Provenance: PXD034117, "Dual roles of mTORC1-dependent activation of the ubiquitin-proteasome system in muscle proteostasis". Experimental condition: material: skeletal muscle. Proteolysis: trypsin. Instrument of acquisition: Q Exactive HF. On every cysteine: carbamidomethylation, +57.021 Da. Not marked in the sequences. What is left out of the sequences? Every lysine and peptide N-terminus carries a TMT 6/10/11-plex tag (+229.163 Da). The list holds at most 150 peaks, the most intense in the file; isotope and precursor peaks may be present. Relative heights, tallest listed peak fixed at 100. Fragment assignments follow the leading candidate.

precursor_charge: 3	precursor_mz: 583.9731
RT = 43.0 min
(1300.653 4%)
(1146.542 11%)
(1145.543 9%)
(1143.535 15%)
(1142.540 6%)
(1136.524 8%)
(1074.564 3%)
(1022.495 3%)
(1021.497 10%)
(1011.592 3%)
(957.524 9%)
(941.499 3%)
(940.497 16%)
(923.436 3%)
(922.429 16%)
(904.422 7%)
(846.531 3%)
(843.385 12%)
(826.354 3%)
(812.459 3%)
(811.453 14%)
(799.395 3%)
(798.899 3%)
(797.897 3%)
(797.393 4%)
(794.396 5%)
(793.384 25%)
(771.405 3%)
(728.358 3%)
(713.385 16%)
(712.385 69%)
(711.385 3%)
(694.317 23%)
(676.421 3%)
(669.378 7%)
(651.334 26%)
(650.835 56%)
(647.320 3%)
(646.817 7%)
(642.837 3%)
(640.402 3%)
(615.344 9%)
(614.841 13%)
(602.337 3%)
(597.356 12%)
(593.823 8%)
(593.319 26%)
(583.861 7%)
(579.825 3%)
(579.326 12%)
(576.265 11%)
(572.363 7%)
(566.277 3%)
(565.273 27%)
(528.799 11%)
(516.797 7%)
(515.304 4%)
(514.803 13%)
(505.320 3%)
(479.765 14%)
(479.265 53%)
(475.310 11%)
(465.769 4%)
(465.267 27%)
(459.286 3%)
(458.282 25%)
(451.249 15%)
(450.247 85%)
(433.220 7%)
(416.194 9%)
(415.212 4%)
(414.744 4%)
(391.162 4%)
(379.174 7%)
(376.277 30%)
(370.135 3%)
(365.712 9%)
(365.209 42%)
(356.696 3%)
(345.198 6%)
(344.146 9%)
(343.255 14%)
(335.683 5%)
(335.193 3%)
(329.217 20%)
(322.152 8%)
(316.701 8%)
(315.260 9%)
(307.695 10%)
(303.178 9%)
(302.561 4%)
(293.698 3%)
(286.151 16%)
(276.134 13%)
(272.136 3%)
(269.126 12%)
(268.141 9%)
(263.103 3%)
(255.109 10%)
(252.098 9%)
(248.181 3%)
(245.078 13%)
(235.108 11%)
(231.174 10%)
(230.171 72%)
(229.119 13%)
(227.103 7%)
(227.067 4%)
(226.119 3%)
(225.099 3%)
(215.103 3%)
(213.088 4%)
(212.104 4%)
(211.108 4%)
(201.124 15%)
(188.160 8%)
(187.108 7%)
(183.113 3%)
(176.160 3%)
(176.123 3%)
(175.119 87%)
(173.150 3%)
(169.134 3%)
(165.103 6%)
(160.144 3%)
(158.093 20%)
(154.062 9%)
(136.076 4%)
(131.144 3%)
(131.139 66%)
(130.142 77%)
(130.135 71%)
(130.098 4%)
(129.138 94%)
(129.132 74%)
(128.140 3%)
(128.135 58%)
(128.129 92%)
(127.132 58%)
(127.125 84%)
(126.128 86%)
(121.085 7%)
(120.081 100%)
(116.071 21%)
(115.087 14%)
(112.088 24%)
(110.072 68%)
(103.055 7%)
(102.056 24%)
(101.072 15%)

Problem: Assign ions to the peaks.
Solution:
Q immonium	101.072
E immonium	102.056
R-NH3 immonium	112.088
F immonium	120.081
F immonium+i	121.085
reporter	126.128
reporter	127.125
reporter	127.132
reporter	128.129
reporter	128.135
reporter	128.140
reporter	129.132
reporter	129.138
reporter	130.135
reporter	130.142
reporter	131.139
reporter	131.144
y1-NH3	158.093
y1	175.119
y1+i	176.123
int(DV-CO)	187.108
int(VE-CO)	201.124
int(VE-H2O)	211.108
int(DV)	215.103
int(ED-H2O)	227.067
int(VE)	229.119
tag ion	230.171
tag ion+i	231.174
int(DF-CO)	235.108
int(ED)	245.078
int(DF)	263.103
int(DR)	272.136
int(FQ)	276.134
y2-NH3	286.151
y2	303.178
b3^2	307.695
a1	315.260
b1	343.255
int(DVE)	344.146
b4-NH3^2	356.696
b4^2	365.209
b4^2+i	365.712
int(DFQ)	391.162
b5^2	414.744
y3-NH3	433.220
y3	450.247
y3+i	451.249
b2	458.282
b2+i	459.286
b6^2	479.265
b6^2+i	479.765
b7^2	528.799
y4	565.273
y4+i	566.277
b8^2	593.319
b8^2+i	593.823
b3-NH3	597.356
y10^2	646.817
y10^2+i	647.320
b9^2	650.835
b9^2+i	651.334
y5	694.317
b4-NH3	712.385
b4-NH3+i	713.385
y6	793.384
b5-NH3	811.453
b5-NH3+i	812.459
y7-H2O	904.422
y7	922.429
y7+i	923.436
b6-NH3	940.497
b6-NH3+i	941.499
b6	957.524
y8	1021.497
y8+i	1022.495
y9	1136.524
b9	1300.653

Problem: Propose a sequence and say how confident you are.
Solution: LDRDVEVEDFQR - 99%

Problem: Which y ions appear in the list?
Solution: y1, y2, y3, y4, y5, y6, y7, y8, y9 and y10.

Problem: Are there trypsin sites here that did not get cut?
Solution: Missed after R3; count 1.